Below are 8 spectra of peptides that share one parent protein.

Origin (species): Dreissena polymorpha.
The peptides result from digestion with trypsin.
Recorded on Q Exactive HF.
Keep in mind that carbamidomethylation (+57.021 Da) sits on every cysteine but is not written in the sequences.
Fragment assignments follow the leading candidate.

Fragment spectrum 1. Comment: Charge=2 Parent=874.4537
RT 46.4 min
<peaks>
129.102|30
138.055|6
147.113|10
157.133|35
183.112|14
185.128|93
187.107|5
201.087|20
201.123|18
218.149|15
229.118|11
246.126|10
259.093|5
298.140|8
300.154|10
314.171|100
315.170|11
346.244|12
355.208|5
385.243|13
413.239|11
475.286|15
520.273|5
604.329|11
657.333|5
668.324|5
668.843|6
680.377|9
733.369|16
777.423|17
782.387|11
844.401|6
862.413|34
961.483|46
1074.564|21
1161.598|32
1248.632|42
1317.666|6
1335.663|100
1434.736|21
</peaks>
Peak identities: 147.11 (y1), 218.15 (y2), 346.24 (y3), 475.29 (y4), 604.33 (y5), 733.37 (y6), 862.41 (y7), 961.48 (y8), 1074.56 (y9), 1161.60 (y10), 1248.63 (y11), 1335.66 (y12), 1434.74 (y13), 782.39 (y14^2), 185.13 (b2), 314.17 (b3), 413.24 (b4), 129.10 (y1-18), 201.12 (y2-17), 844.40 (y7-18), 1317.67 (y12-18), 157.13 (a2), 385.24 (a4), 187.11 (int. VS), 201.09 (int. AE), 229.12 (int. EV), 259.09 (int. EE), 300.15 (int. AEV)
First choice: LAEVSSSLVEEEEKAK
Certainty: very high, 99%

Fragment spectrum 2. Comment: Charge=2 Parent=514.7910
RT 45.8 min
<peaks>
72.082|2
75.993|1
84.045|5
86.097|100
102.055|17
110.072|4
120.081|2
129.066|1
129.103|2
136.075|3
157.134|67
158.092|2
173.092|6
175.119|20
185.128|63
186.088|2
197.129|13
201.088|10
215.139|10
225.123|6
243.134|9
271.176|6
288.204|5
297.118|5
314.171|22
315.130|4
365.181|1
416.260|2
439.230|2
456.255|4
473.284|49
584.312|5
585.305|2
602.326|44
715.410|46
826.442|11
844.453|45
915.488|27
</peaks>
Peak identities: 175.12 (y1), 288.20 (y2), 416.26 (y3), 473.28 (y4), 602.33 (y5), 715.41 (y6), 844.45 (y7), 915.49 (y8), 185.13 (b2), 314.17 (b3), 158.09 (y1-17), 271.18 (y2-17), 456.26 (y4-17), 584.31 (y5-18), 585.31 (y5-17), 826.44 (y7-18), 157.13 (a2), 173.09 (int. AE-28), 186.09 (int. GQ), 201.09 (int. AE), 215.14 (int. EL-28), 225.12 (int. EL-18), 243.13 (int. EL), 297.12 (int. EGQ-18), 315.13 (int. EGQ), 84.05 (E-18 immonium), 86.10 (L/I immonium), 102.06 (E immonium)
First choice: LAELEGQLR
Certainty: very high, 99%

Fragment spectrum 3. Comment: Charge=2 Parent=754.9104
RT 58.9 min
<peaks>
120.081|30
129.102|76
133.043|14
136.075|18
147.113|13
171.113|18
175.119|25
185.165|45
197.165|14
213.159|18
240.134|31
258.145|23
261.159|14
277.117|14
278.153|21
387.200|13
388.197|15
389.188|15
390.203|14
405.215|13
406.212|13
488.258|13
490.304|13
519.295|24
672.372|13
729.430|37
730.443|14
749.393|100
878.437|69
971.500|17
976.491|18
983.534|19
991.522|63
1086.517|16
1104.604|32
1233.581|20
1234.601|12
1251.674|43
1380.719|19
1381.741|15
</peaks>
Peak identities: 175.12 (y1), 749.39 (y6), 878.44 (y7), 991.52 (y8), 1104.60 (y9), 1251.67 (y10), 1380.72 (y11), 258.15 (b2), 405.22 (b3), 240.13 (b2-18), 387.20 (b3-18), 261.16 (int. FL), 277.12 (int. EF), 390.20 (int. EFL), 120.08 (F immonium), 136.08 (Y immonium)
First choice: KEFLIEPISNYR
Certainty: very high, 99%
Likely also present: LGSDCSCPILQMK (2+), giving 147.11 (y1), 171.11 (b2), 278.15 (y2), 406.21 (y3), 519.30 (y4), 729.43 (y6), 976.49 (y8)

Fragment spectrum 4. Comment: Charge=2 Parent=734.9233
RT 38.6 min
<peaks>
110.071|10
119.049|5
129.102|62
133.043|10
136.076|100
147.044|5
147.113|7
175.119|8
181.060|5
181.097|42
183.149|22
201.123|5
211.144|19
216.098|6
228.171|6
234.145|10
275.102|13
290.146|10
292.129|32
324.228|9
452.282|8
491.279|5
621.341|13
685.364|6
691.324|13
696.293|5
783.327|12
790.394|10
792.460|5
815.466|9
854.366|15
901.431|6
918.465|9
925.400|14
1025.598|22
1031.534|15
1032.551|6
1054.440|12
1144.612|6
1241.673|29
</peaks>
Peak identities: 147.11 (y1), 691.32 (y6), 790.39 (y7), 918.47 (y8), 1031.53 (y9), 1144.61 (y10), 1241.67 (y11), 621.34 (y11^2), 228.17 (b2), 129.10 (y1-18), 901.43 (y8-17), 211.14 (b2-17), 324.23 (int. PLL)
First choice: VKPLLQVTGQEEK
Certainty: very high, 99%

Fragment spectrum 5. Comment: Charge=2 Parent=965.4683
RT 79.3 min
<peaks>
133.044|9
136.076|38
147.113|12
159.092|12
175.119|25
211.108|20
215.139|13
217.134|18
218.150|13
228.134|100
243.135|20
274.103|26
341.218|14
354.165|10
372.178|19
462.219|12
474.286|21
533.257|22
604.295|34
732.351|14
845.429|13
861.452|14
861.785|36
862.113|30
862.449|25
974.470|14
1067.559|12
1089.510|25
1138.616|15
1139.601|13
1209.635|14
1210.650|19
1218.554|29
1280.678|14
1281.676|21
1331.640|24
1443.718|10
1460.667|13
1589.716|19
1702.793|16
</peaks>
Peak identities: 147.11 (y1), 218.15 (y2), 462.22 (y4), 533.26 (y5), 604.30 (y6), 732.35 (y7), 845.43 (y8), 974.47 (y9), 1089.51 (y10), 1218.55 (y11), 1331.64 (y12), 1460.67 (y13), 1589.72 (y14), 1702.79 (y15), 228.13 (b2), 341.22 (b3), 211.11 (b2-17), 215.14 (int. IE-28), 243.14 (int. IE), 354.17 (int. IEE-18), 372.18 (int. IEE)
First choice: VQIEELEDELQAAEDAK
Certainty: very high, 99%

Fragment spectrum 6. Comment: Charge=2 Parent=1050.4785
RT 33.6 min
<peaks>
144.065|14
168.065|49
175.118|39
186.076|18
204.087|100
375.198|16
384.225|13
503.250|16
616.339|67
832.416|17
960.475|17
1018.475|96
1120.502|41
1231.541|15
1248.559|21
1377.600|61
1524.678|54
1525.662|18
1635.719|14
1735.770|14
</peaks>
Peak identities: 175.12 (y1), 375.20 (y3), 503.25 (y4), 616.34 (y5), 832.42 (y7), 960.48 (y8), 1120.50 (y9), 1248.56 (y10), 1377.60 (y11), 1524.68 (y12), 1231.54 (y10-17), 1635.72 (y13-17), 1735.77 (y14-64), 384.23 (b4-64), 1018.48 (precursor-64^2)
First choice: KATM[Oxidation]QFEQCQTDLQAER
Certainty: very high, 99%

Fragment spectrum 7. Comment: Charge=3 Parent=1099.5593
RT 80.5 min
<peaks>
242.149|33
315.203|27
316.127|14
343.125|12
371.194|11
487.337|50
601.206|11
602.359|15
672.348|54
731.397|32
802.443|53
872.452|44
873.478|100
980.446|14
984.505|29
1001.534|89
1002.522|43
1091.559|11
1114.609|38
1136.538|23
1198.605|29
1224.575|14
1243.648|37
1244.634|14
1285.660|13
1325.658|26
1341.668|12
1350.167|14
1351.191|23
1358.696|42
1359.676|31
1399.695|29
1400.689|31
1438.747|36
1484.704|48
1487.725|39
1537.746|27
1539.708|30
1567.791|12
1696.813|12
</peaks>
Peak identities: 487.34 (y4), 602.36 (y5), 731.40 (y6), 802.44 (y7), 873.48 (y8), 1001.53 (y9), 1114.61 (y10), 1243.65 (y11), 1358.70 (y12), 1487.73 (y13), 1285.66 (y22^2), 1350.17 (y23^2), 1399.70 (y24^2), 242.15 (b3), 371.19 (b4), 1325.66 (b12), 1438.75 (b13), 1567.79 (b14), 1696.81 (b15), 984.51 (y9-17), 1341.67 (y12-17), 1091.56 (y19-17^2)
First choice: GLAEQVESQRVQIEELEDELQAAEDAKLR
Certainty: very high, 99%

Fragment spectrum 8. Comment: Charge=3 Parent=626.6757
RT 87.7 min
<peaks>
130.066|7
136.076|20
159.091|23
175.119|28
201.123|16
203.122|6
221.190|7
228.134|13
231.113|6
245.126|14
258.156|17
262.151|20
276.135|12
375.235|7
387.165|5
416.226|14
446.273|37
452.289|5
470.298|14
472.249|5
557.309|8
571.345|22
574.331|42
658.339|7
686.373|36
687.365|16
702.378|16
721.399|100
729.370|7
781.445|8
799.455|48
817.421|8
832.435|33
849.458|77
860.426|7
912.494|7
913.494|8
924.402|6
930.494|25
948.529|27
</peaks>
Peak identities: 175.12 (y1), 262.15 (y2), 375.24 (y3), 446.27 (y4), 574.33 (y5), 721.40 (y6), 849.46 (y7), 948.53 (y8), 470.30 (b4), 571.35 (b5), 686.37 (b6), 799.46 (b7), 930.49 (b8), 245.13 (y2-17), 557.31 (y5-17), 832.44 (y7-17), 416.23 (y7-18^2), 452.29 (b4-18), 781.45 (b7-18), 912.49 (b8-18), 201.12 (a2), 228.13 (int. VQ), 276.14 (int. QF)
First choice: DLKLTDIMVQFQALSR
Certainty: very high, 99%

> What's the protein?
Myosin motor domain-containing protein (DPMN_026642, A0A9D4RDQ0).